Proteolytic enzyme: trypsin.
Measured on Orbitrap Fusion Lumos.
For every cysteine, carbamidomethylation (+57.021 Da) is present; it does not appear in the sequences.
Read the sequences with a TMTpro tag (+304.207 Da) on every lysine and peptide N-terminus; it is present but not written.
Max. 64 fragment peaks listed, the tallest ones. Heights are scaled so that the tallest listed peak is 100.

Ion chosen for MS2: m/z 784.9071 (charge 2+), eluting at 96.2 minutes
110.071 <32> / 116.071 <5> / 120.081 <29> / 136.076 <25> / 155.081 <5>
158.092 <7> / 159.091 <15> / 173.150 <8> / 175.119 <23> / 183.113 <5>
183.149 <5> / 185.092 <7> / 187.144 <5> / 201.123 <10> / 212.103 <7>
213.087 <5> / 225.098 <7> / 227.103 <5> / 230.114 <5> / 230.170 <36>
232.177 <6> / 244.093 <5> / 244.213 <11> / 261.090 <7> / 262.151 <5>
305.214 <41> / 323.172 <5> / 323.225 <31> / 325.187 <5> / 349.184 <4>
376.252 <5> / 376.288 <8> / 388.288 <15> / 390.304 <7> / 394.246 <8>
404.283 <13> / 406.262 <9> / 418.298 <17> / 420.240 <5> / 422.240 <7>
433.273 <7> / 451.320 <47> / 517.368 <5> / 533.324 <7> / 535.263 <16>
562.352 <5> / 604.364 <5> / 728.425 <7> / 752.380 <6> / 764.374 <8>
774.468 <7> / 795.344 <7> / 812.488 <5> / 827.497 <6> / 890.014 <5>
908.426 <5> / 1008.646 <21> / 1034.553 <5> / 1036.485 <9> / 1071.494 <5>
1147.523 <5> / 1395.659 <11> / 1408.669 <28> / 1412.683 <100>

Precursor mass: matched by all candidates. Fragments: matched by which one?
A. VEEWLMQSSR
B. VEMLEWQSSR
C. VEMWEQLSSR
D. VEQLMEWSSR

D, peptide VEQLMEWSSR. Matched b and y ions by option: 6 for A, 6 for B, 6 for C and 11 for D.

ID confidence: 99%
Fragment ions:
158.092,y1-NH3
159.091,imm W
175.119,y1
262.151,y2
305.214,whole tag
349.184,y3
376.288,a1
404.283,b1
533.324,b2
535.263,y4
774.468,b4
795.344,y6
908.426,y7
1034.553,b6
1036.485,y8
1147.523,y9-H2O